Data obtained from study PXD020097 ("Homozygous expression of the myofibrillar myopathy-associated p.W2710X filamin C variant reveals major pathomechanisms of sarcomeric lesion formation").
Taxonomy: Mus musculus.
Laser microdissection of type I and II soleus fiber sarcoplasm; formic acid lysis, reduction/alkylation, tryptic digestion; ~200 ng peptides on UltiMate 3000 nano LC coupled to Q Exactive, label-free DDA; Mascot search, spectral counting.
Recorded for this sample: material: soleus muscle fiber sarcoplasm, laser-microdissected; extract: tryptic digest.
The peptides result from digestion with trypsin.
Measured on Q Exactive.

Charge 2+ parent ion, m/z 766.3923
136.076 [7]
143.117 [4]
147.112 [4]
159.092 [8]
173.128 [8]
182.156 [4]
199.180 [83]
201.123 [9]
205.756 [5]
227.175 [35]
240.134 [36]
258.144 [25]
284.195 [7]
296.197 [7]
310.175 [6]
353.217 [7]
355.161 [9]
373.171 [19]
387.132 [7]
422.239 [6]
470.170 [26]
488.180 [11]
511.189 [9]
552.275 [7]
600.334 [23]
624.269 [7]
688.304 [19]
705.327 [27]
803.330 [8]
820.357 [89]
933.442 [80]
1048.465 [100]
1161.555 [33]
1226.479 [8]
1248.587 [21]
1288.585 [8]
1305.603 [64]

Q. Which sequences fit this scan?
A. {"LLGSLDIDH[Oxidation]NQYK": "probable, 90%"}

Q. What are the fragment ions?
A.
Y immonium	136.08
y1	147.11
int SL-CO	173.13
a2	199.18
int SL	201.12
b2	227.18
int LGS-H2O	240.13
int LGS	258.14
b3	284.20
y2	310.18
b4-H2O	353.22
int GSLD	373.17
int DH[Oxidation]NQ	511.19
y4	552.28
y5-NH3	688.30
y5	705.33
y6-NH3	803.33
y6	820.36
y7	933.44
y8	1048.47
y9	1161.56
y10	1248.59
y11-NH3	1288.59
y11	1305.60

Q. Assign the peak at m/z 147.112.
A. At m/z 147.112: y1, corresponding to the last residue (K), charge 1+.

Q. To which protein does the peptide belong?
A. Myosin-6 (Myh6, Q02566), residues 747 to 759; the same sequence is also encoded elsewhere (other genes: 1).

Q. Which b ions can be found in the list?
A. b2 and b3.